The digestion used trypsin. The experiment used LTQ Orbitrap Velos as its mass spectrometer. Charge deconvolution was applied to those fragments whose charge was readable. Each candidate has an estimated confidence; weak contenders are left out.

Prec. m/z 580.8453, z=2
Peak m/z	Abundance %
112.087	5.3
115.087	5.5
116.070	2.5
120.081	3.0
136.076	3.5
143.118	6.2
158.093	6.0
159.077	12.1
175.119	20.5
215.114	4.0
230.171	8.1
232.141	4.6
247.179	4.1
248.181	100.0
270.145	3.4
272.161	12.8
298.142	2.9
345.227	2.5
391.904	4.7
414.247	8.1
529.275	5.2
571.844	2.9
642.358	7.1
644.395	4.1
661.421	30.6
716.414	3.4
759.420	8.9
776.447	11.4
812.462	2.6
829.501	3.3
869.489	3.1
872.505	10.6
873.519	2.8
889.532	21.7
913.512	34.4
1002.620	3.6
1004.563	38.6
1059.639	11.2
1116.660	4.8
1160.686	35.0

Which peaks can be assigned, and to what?
y1 +R at 175.12 | y3 +EK[TMT6plex] at 661.42 | y4 +D at 776.45 | y5 +L at 889.53 | y6 +L at 1002.62 | b2 +SA at 159.08 | b3 +L at 272.16 | y1-NH3 at 158.09 | y3-NH3 at 644.40 | y4-NH3 at 759.42 | y5-NH3 at 872.51 | precursor-H2O++ at 571.84 | precursor at 1160.69 | imm(R-NH3) at 112.09 | intact tag at 230.17

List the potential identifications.
#1 SALLDEK[TMT6plex]R [almost certain, 99%]